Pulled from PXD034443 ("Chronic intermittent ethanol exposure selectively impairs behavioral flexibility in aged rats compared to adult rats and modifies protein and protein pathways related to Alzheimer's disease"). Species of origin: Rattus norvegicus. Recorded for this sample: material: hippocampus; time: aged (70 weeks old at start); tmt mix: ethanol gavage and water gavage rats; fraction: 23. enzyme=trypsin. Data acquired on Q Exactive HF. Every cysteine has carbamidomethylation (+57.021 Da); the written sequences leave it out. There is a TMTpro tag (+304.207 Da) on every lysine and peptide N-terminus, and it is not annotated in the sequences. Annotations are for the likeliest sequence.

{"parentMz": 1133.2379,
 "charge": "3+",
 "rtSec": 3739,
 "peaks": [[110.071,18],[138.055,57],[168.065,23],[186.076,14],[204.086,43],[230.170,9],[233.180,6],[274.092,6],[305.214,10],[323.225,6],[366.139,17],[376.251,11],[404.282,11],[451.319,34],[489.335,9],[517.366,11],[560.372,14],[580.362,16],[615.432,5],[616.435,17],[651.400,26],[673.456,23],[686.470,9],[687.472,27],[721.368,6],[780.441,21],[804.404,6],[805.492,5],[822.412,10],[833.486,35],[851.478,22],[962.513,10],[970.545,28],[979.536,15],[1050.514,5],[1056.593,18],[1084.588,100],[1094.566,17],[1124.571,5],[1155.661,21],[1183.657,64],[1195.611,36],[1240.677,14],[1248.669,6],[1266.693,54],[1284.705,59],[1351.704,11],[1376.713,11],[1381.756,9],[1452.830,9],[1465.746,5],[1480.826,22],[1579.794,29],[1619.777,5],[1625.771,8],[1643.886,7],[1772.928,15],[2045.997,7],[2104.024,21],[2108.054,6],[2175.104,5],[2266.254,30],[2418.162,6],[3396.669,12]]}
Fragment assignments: 451.319 (y1 +K), 580.362 (y2 +E), 651.400 (y3 +A), 780.441 (y4 +E), 851.478 (y5 +A), 979.536 (y6 +Q), 1094.566 (y7 +D), 1195.611 (y8 +T), 1351.704 (y10 +GV), 1465.746 (y11 +N), 1625.771 (y12 +C), 376.251 (b1 +A), 489.335 (b2 +I), 560.372 (b3 +A), 673.456 (b4 +L), 833.486 (b5 +C), 970.545 (b6 +H), 1084.588 (b7 +N), 1183.657 (b8 +V), 1284.705 (b9 +T), 1381.756 (b10 +P), 1480.826 (b11 +V), 1643.886 (b12 +Y), 1772.928 (b13 +E), 2104.024 (b16 +CNG), 962.513 (y6-NH3), 1266.693 (b9-H2O), 805.492 (a5), 1056.593 (a7), 1155.661 (a8), 1452.830 (a11), 110.071 (Imm-H), 305.214 (tag ion)
Peptide candidates:
1) AIALCHNVTPVYECNGVTDQAEAEK, probability 0.99
PTMs: only the fixed ones; Formula: C133[13C]14H235N35[15N]4O48S2; Calculated monoisotopic mass: 3396.6939 Da; Bonds covered: 24 of 24; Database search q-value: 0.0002; Measured neutral mass: 3396.692 Da; Order not fixed by the main ion series: none